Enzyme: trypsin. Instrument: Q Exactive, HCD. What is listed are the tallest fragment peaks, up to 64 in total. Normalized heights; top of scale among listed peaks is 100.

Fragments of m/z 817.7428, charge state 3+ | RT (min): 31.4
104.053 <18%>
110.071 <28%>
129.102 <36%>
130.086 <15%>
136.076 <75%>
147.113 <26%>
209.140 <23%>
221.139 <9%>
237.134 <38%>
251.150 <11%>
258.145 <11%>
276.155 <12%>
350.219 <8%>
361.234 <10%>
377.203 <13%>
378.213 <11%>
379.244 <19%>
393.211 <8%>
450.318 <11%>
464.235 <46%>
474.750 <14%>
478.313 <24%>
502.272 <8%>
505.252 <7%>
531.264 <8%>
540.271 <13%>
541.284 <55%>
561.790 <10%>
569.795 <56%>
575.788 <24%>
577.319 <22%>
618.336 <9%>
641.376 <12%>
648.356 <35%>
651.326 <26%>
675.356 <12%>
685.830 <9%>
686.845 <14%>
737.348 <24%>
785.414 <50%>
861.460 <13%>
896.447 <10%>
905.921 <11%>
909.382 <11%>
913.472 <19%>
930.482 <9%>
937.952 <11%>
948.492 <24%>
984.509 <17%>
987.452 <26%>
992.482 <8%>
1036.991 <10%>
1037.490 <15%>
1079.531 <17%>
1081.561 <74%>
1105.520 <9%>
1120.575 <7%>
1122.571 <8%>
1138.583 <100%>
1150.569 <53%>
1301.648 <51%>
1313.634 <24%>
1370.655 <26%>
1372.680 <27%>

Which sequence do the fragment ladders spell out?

Precursor (3+) at m/z 817.7428: neutral mass 2450.207 Da.

y ladder from the C-terminus, baseline water + proton = 19.018:
y1 147.113: +128.095 = K
y2 276.155: +129.042 = E
y3 377.203: +101.048 = T
y4 464.235: +87.032 = S
y5 577.319: +113.084 = L/I
y6 648.356: +71.037 = A
y7 785.414: +137.058 = H
y8 913.472: +128.058 = Q
y9 984.509: +71.037 = A
y10 1081.561: +97.052 = P
y11 1138.583: +57.022 = G
y12 1301.648: +163.065 = Y
y13 1372.680: +71.032 = A
The whole peptide (MH+) lies 1078.53 above the last y ion, matching an unread stretch

For the b series, read from the N-terminus and start from a proton (1.007):
b? 379.244: +378.237 = an unread stretch
b? 478.313: +99.069 = V
b? 641.376: +163.063 = Y
b? 861.460: +220.084 = a gap that could be G + Y
b? 948.492: +87.032 = S
b? 1079.531: +131.039 = M
b? 1150.569: +71.038 = A
b? 1313.634: +163.065 = Y
b? 1370.655: +57.021 = G

That gives <gap 378.237>VY<gap 220.084>SMAYGPAQHALSTEK; these steps do not settle the rest. Each L may be isoleucine.

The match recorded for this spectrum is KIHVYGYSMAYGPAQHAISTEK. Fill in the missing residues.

Gap 378.237 -> KIH (378.238)
Gap 220.084 -> GY (220.085)
The whole peptide comes to 2450.205 Da, against 2450.207 measured.

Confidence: firm
What each peak is:
- 1138.583: y11
- 136.076: imm(Y)
- 1081.561: y10
- 569.795: y11++
- 541.284: y10++
- 1150.569: b10
- 1301.648: y12
- 785.414: y7
- 464.235: y4
- 237.134: internal-HV
- 129.102: y1-H2O
- 648.356: y6
- 110.071: imm(H)
- 1372.680: y13
- 1370.655: b12
- 147.113: y1
- 651.326: y12++
- 987.452: y18++
- 1313.634: b11
- 737.348: y20+++
- 478.313: b4
- 575.788: b10++
- 948.492: b8
- 209.140: internal-HV-CO
- 577.319: y5
- 913.472: y8
- 379.244: b3
- 104.053: imm(M)
- 1079.531: b9
- 984.509: y9
- 130.086: y1-NH3
- 1037.490: y19++ iso1
- 686.845: y13++
- 474.750: b8++
- 540.271: b9++
- 861.460: b7
- 377.203: y3
- 276.155: y2
- 641.376: b5
- 905.921: y17++
- 450.318: a4
- 937.952: b17++
- 251.150: internal-IH
- 258.145: y2-H2O
- 361.234: b3-H2O
- 1036.991: y19++
- 896.447: y8-NH3
- 1105.520: y20++
- 618.336: internal-PAQHAI
- 930.482: b8-H2O
- 685.830: b12++
- 531.264: b9-H2O++
- 1122.571: a10
- 393.211: y7++
- 350.219: internal-IHV
- 505.252: internal-PAQHA
- 1120.575: y11-H2O